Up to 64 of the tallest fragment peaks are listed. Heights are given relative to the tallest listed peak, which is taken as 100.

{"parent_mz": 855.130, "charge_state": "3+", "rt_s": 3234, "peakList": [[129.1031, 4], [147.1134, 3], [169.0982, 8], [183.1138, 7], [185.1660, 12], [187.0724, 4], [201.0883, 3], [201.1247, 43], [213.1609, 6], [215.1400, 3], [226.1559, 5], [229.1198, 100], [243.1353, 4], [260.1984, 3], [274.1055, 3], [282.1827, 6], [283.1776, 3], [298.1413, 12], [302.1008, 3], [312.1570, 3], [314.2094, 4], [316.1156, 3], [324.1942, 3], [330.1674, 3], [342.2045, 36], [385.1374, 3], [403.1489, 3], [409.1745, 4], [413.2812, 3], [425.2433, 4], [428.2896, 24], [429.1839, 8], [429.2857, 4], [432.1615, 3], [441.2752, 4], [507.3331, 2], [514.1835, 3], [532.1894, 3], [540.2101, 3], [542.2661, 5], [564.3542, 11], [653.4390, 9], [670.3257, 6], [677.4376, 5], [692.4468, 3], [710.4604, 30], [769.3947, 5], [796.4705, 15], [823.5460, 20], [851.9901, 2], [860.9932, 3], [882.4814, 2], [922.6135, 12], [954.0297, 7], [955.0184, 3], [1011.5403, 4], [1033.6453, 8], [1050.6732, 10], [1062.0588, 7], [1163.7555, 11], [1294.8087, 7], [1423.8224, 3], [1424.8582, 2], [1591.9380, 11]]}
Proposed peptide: VEIVTDGEEPAEMIQVLGPKPALK
Match confidence: very strong
Other candidates: nothing close
PTMs: none | Formula: C114H191N27O37S | Theoretical neutral mass: 2562.3615 Da | Matched intensity: 86% | From protein: Macrophage-capping protein (CAPG, P40121) | Position in protein: 208-231 | Protein's organism: Homo sapiens | Neutral mass: 2562.368 Da | Order taken from the database: V1-E2, G7-E8, P10-E12, P19-K20, P21-A22
Marked peaks: 129.1031 is y1-H2O, 147.1134 is y1, 169.0982 is internal PA, 185.1660 is internal IV-CO, 187.0724 is internal GE, 201.0883 is internal AE, 201.1247 is a2, 213.1609 is internal IV, 215.1400 is internal EI-CO, 226.1559 is internal PK, 229.1198 is b2, 243.1353 is internal EI, 260.1984 is y2, 274.1055 is internal TDG, 282.1827 is internal PAL, 283.1776 is internal GPK, 298.1413 is internal EPA, 302.1008 is internal DGE, 314.2094 is a3, 316.1156 is internal GEE, 324.1942 is b3-H2O, 342.2045 is b3, 403.1489 is internal TDGE, 413.2812 is a4, 428.2896 is y4, 429.1839 is internal PAEM, 441.2752 is b4, 507.3331 is internal PKPAL, 542.2661 is internal PAEMI, 653.4390 is y6, 670.3257 is internal PAEMIQ, 710.4604 is y7, 796.4705 is y15++, 823.5460 is y8, 851.9901 is y16-H2O++, 860.9932 is y16++, 922.6135 is y9, 954.0297 is y18++, 1011.5403 is y19++, 1033.6453 is y10-NH3, 1050.6732 is y10, 1062.0588 is y20++, 1163.7555 is y11, 1294.8087 is y12, 1591.9380 is y15

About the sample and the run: Species: Homo sapiens. MS/MS fragmentation: HCD.